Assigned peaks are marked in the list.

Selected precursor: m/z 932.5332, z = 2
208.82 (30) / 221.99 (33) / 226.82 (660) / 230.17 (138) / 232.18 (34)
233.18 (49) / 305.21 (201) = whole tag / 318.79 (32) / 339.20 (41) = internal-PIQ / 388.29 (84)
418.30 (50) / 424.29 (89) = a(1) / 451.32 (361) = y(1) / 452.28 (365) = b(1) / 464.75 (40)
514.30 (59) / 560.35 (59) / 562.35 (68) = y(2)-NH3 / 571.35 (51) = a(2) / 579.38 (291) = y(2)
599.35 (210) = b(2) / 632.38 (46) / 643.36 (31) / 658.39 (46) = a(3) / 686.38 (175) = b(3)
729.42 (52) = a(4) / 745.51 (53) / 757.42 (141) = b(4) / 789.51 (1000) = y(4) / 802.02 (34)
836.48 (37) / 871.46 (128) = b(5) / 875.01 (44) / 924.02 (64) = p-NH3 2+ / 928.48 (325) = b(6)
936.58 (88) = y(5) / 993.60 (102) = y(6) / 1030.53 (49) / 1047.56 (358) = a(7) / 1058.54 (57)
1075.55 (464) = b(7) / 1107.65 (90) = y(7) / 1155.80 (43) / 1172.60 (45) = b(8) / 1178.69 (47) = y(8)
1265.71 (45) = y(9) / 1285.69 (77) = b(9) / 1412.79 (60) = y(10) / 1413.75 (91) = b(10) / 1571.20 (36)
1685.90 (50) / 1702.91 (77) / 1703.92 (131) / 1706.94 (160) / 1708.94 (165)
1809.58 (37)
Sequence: [+304.2071]-FFSANGFPIQK[+304.2071] (very high)
Molecular formula: C77[13C]14H136N16[15N]4O21; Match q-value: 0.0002; Source protein: Glutamine--fructose-6-phosphate aminotransferase [isomerizing] (glmS, Q6MHW0); Location: 221-231; Species: Bdellovibrio bacteriovorus; Stretches of unproven order: none

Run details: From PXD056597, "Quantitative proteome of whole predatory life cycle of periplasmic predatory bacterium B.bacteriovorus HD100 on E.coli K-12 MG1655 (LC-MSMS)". The sample under study is from Bdellovibrio bacteriovorus HD100. Sample conditions: strain: HD100 and K-12 MG1655; material: cell pellet; genotype: wild type; medium: Ca/HEPES buffer. Protease for the digest: trypsin. Instrument: Orbitrap Fusion Lumos.